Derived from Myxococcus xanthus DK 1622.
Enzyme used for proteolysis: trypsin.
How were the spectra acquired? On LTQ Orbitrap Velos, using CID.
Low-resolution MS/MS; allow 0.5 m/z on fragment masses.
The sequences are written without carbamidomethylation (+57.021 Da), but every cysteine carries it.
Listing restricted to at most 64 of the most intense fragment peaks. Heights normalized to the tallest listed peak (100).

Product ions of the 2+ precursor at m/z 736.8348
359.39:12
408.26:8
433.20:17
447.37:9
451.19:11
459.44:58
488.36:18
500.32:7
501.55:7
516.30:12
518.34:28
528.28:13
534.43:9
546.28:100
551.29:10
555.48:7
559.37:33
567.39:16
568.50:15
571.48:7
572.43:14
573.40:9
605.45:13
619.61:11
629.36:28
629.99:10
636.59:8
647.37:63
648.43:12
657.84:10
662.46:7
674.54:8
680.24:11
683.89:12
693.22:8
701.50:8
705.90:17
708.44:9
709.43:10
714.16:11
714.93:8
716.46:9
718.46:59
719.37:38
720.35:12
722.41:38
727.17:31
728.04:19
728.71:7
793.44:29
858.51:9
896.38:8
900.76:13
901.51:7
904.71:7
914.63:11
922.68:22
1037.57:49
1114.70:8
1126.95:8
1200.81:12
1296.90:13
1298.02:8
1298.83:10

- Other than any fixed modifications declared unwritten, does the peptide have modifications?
  The answer is no.

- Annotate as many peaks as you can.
  y3 359.39, y4 488.36, y5 559.37, y6 722.41, y7 793.44, y9 1037.57, y11²⁺ 657.84, y12²⁺ 708.44, b5 551.29, b6 680.24, b6-H2O 662.46, b8-H2O 896.38, a4 408.26

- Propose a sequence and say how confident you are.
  {"GTNYDEAYAEALR": "secure"}